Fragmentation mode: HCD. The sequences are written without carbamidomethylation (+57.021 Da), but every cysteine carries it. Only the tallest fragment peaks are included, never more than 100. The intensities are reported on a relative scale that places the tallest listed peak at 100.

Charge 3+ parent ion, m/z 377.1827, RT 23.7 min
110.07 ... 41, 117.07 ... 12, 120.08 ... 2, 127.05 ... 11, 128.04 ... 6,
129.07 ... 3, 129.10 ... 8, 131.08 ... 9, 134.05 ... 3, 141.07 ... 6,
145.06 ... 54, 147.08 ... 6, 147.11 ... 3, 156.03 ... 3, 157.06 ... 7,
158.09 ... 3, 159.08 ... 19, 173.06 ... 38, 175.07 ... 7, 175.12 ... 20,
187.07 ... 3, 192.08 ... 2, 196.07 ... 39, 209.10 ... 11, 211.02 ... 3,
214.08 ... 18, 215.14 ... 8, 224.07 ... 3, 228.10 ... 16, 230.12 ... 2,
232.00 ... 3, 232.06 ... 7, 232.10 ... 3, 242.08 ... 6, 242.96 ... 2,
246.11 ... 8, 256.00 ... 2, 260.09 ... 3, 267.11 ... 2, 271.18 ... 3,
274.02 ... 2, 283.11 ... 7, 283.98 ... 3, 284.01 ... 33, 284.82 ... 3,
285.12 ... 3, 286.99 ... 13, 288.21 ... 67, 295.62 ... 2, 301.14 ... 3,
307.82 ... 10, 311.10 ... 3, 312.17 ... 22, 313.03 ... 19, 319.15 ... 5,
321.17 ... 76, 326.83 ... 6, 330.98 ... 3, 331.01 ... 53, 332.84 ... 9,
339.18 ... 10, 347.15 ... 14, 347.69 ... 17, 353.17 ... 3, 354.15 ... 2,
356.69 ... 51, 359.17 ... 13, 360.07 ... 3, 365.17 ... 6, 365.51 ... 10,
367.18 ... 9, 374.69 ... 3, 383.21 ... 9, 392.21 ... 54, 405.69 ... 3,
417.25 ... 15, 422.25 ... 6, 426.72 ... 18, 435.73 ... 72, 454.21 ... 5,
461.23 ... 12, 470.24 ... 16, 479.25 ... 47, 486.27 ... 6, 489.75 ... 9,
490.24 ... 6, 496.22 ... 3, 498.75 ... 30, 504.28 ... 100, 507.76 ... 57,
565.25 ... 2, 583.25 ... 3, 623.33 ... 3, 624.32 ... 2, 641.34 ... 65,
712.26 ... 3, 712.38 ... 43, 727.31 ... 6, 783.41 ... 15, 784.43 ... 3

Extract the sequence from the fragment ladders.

The precursor at m/z 377.1827 with charge 3+ has a neutral mass of 1128.526 Da.

The y series is read from the C-terminus and starts from water plus a proton (19.018):
y1 175.12: +156.10 = R
y2 288.21: +113.09 = L/I
y3 417.25: +129.04 = E
y4 504.28: +87.03 = S
y5 641.34: +137.06 = H
y6 712.38: +71.04 = A
y7 783.41: +71.03 = A
The whole peptide (MH+) lies 346.12 above the last y ion, matching possibly C(+57.02) + W (order not shown)

b fragments, read from the N-terminus, starting with one proton (1.007):
b2 173.06: +172.05 = possibly D + G (order not shown)
b3 260.09: +87.03 = S

Across the two ladders, b 260.09 to the complement of y 783.41: 87.04 = S

What the steps support is <172.05>SSAAHSELR; they leave the rest open. L stands for leucine or isoleucine, which have the same mass.

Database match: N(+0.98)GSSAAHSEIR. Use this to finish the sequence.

The gap of 172.05 is N(+0.98)G, calculated 172.048.
Calculated mass 1128.516 Da; observed 1128.526 Da.

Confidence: 99%
Annotated peaks:
- 175.12: y1
- 288.21: y2
- 417.25: y3
- 504.28: y4
- 641.34: y5
- 321.17: y5^2
- 712.38: y6
- 356.69: y6^2
- 783.41: y7
- 392.21: y7^2
- 435.73: y8^2
- 479.25: y9^2
- 507.76: y10^2
- 173.06: b2
- 260.09: b3
- 158.09: y1-NH3
- 271.18: y2-NH3
- 486.27: y4-H2O
- 623.33: y5-H2O
- 312.17: y5-H2O^2
- 347.69: y6-H2O^2
- 383.21: y7-H2O^2
- 426.72: y8-H2O^2
- 470.24: y9-H2O^2
- 498.75: y10-H2O^2
- 156.03: b2-NH3
- 242.08: b3-H2O
- 145.06: a2
- 232.10: a3
- 131.08: int(SA-CO)
- 141.07: int(SA-H2O)
- 147.08: int(SS-CO)
- 157.06: int(SS-H2O)
- 159.08: int(SA)
- 175.07: int(SS)
- 209.10: int(AH)
- 228.10: int(SSA-H2O)
- 230.12: int(SAA)
- 246.11: int(SSA)
- 354.15: int(HSE)
- 367.18: int(SAAH)
- 110.07: Imm-H